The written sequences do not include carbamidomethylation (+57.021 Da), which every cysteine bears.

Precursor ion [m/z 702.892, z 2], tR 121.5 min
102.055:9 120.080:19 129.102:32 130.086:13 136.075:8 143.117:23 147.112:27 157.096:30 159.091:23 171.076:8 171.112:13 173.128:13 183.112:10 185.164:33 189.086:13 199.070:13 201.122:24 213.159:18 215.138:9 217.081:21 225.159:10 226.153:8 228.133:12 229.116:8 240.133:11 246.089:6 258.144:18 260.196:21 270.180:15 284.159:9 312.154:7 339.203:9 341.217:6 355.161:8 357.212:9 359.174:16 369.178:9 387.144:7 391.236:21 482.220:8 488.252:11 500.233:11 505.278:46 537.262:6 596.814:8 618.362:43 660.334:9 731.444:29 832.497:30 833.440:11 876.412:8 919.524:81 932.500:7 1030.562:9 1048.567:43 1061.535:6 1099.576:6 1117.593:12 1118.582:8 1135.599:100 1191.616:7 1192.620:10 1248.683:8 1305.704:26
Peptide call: VGLSESTLLNMLK
Est. probability: 0.99
Next best: none in contention
Modifications: none; Monoisotopic mass: 1403.7694 Da; Explained intensity: 76%; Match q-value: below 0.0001; Precursor neutral mass: 1403.769 Da
Peak assignments:
147.112 → y1
260.196 → y2
391.236 → y3
505.278 → y4
618.362 → y5
731.444 → y6
832.497 → y7
919.524 → y8
1048.567 → y9
1135.599 → y10
1248.683 → y11
1305.704 → y12
157.096 → b2
270.180 → b3
357.212 → b4
130.086 → y1-NH3
488.252 → y4-NH3
1030.562 → y9-H2O
1117.593 → y10-H2O
1118.582 → y10-NH3
339.203 → b4-H2O
129.102 → a2
143.117 → int(GL-CO)
171.076 → int(ST-H2O)
171.112 → int(GL)
173.128 → int(LS-CO)
183.112 → int(LS-H2O)
189.086 → int(ST)
199.070 → int(SE-H2O)
201.122 → int(LS)
215.138 → int(TL)
217.081 → int(SE)
228.133 → int(LN)
240.133 → int(GLS-H2O)
246.089 → int(NM)
258.144 → int(GLS)
341.217 → int(LLN)
359.174 → int(LNM)
102.055 → immonium E

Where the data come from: This sample is of Mytilus edulis origin. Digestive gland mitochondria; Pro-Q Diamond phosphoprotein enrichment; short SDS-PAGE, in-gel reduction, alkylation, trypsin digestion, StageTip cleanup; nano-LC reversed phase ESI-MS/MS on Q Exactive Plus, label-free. Recorded for this sample: material: digestive gland mitochondria; extract: phosphoprotein enrichment; treatment: normoxic control. The proteins were cleaved with trypsin.